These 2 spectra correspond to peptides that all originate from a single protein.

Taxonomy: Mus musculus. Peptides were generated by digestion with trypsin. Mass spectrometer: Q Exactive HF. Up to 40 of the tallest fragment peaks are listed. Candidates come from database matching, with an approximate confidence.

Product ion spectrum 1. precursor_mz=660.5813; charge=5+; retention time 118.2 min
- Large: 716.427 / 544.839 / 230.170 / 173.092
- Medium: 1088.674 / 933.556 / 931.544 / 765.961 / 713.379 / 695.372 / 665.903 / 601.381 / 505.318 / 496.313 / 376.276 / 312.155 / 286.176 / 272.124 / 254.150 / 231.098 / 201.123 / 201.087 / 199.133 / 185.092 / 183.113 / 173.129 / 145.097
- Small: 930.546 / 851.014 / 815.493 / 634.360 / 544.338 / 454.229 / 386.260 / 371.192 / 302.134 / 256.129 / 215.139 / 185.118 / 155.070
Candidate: TALLDAAGVASLLTTAEAVVTEIPK(+229.16)EEK(+229.16) (very high)
What each peak is:
ion	m/z
a2	145.097
b2	173.092
int SL-CO	173.129
int SL-H2O	183.113
int AE	201.087
int SL	201.123
int LT	215.139
whole tag	230.170
int TE	231.098
int AEA	272.124
b3	286.176
int TAE	302.134
int LDAA	371.192
y1	376.276
y4^2	496.313
y2	505.318
y5^2	544.839
y6^2	601.381
y3	634.360
y7^2	665.903
b8-H2O	695.372
b8	713.379
y8^2	716.427
y9^2	765.961
y10^2	815.493
y11^2	851.014
y5	1088.674

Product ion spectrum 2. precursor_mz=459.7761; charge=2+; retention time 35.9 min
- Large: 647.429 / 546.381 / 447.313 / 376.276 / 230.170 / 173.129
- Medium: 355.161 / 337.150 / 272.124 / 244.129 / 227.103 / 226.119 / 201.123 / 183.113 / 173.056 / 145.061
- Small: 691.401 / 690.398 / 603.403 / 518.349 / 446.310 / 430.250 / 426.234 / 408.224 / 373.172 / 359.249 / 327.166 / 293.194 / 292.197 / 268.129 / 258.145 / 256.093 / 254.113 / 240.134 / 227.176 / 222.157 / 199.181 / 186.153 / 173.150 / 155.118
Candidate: DGVTVAK(+229.16) (very high)
What each peak is:
ion	m/z
a2	145.061
b2	173.056
int VT-CO	173.129
int VT-H2O	183.113
int VT	201.123
whole tag	230.170
int GVT-H2O	240.134
a3	244.129
b3-H2O	254.113
int GVT	258.145
b3	272.124
b4-H2O	355.161
y1-NH3	359.249
b4	373.172
y1	376.276
y2	447.313
y3	546.381
y4	647.429

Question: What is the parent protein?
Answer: 60 kDa heat shock protein, mitochondrial (Hspd1, P63038).

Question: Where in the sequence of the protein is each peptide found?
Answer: DGVTVAK (76-82), TALLDAAGVASLLTTAEAVVTEIPKEEK (527-554).

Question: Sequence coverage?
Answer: Coverage by residue: 35 of 573 (6%).